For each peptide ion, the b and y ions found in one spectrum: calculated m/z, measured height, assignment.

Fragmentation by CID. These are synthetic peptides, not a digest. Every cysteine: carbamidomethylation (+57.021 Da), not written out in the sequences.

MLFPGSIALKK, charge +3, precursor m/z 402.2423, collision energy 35
245.132 15 b2
388.292 2 y3
392.200 3 b3
407.263 5 y8²⁺
459.329 4 y4
480.797 100 y9²⁺
537.340 44 y10²⁺
633.307 1 b6
716.466 1 y7
813.519 2 y8

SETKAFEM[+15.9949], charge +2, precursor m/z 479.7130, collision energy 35
166.053 11 y1
217.082 40 b2
259.134 3 b5²⁺
295.096 9 y2
318.130 6 b3
371.676 1 y6²⁺
436.197 1 y7²⁺
442.164 6 y3
446.225 3 b4
513.201 8 y4
517.262 5 b5
641.296 12 y5
664.330 18 b6
742.344 100 y6
793.373 20 b7

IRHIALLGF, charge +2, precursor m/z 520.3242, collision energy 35
166.086 22 y1
223.108 14 y2
260.671 3 b4²⁺
270.192 5 b2
296.190 4 b5²⁺
336.192 18 y3
352.732 34 b6²⁺
407.251 10 b3
409.274 96 b7²⁺
437.785 100 b8²⁺
449.276 12 y4
463.782 4 y8²⁺
591.373 21 b5
633.397 6 y6
704.457 54 b6
770.456 5 y7
817.541 25 b7
874.562 16 b8

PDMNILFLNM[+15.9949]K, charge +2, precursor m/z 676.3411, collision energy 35
213.087 8 b2
294.148 4 y2
344.127 9 b3
391.217 5 y6²⁺
408.191 16 y3
447.760 4 y7²⁺
458.170 13 b4
504.781 3 y8²⁺
521.275 19 y4
570.301 20 y9²⁺
571.254 32 b5
627.815 8 y10²⁺
668.344 100 y5
684.339 8 b6
781.428 65 y6
831.407 11 b7
894.512 15 y7
944.491 11 b8
1008.555 11 y8
1058.534 4 b9
1139.595 17 y9
1205.569 7 b10
1254.622 8 y10